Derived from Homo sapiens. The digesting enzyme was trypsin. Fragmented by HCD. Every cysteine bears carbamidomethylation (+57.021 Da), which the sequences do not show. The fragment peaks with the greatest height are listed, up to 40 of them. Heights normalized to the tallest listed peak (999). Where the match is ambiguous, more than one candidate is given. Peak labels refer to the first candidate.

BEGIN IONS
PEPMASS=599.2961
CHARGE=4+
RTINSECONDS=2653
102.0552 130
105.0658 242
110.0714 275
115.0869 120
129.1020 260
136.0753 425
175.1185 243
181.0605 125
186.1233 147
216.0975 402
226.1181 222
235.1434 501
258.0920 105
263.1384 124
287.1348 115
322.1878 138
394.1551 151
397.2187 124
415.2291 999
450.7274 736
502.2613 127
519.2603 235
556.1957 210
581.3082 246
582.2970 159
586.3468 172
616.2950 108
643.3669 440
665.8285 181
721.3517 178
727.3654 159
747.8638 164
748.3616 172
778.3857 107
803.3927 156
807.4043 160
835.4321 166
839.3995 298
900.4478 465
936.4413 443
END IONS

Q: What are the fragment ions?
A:
y7^2 450.7274
y7 900.4478
b9 936.4413
y5 643.3669
b2 216.0975
b8 839.3995
imm(H) 110.0714
y1 175.1185
y13^3 519.2603
int(PQ) 226.1181
y11^2 665.8285
y12-17^2 721.3517
y4 586.3468
b14^2 isotope 748.3616
b14^2 747.8638
b11^2 582.2970
y6 803.3927
int(KG) 186.1233
y5^2 322.1878
imm(E) 102.0552
b3 287.1348
y10^2 616.2950
y13^2 778.3857
int(PC) 258.0920

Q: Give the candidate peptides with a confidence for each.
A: SQATKGEHPQVTTEPCGPWKR, 0.99